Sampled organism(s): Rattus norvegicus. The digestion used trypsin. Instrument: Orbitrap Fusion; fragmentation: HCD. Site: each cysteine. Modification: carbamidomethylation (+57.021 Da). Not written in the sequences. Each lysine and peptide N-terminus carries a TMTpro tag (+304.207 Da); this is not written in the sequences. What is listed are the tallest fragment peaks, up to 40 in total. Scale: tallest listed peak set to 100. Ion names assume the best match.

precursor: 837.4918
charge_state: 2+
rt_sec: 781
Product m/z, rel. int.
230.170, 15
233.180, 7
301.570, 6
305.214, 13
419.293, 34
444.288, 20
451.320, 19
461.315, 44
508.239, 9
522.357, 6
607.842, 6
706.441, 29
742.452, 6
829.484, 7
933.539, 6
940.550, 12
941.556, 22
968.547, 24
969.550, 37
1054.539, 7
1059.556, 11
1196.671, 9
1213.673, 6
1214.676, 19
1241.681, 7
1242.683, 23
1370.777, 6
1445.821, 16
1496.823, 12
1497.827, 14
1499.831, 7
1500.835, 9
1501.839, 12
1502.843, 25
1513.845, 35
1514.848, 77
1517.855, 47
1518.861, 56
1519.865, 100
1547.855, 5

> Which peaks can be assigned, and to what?
305.21: tag ion
451.32: y1
461.32: b1
522.36: y2
706.44: y4
742.45: b4
940.55: a6
968.55: b6
1213.67: y9

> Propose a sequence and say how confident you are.
RPPSPEPSAK - confident

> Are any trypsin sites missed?
There are none.

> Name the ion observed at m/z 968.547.
Identity of m/z 968.547: b6 - the first 6 residues (RPPSPE), charge 1+.

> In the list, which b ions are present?
b1, b4 and b6.